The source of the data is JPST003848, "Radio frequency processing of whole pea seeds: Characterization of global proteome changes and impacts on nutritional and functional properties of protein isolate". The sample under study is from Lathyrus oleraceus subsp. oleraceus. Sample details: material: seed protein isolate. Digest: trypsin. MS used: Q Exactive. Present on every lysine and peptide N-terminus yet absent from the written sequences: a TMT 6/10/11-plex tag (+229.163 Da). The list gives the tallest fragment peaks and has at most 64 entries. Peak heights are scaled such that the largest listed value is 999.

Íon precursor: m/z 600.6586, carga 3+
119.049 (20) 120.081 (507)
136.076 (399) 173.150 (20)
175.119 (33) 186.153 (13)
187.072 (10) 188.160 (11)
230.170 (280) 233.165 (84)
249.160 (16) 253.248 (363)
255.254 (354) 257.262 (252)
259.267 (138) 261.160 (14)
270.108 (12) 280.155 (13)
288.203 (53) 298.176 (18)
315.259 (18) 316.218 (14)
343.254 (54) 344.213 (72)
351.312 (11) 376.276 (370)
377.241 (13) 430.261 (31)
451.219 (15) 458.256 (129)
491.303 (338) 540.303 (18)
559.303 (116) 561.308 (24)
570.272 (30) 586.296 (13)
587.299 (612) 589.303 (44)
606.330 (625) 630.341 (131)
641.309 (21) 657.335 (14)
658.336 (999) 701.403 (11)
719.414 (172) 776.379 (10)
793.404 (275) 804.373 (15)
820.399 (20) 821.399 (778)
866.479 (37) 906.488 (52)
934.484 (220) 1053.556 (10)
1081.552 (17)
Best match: NNEAYLFIN(deam)DK - 0.99
Modified residues: deamidation on N9
Chemical formula: C76[13C]8H128N16[15N]2O25
Error: +1.8 ppm
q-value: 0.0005
Precursor neutral mass: 1798.954 Da
Order taken from the database: none
Identified fragments:
120.081,immonium F
136.076,immonium Y
230.170,whole tag
233.165,internal-LF-28
261.160,internal-LF
316.218,a1
344.213,b1
376.276,y1
430.261,a2
458.256,b2
491.303,y2
559.303,a3
570.272,b3-17
587.299,b3
589.303,y3-17
606.330,y3
630.341,a4
641.309,b4-17
658.336,b4
701.403,y4-18
719.414,y4
793.404,a5
804.373,b5-17
821.399,b5
866.479,y5
906.488,a6
934.484,b6
1053.556,a7
1081.552,b7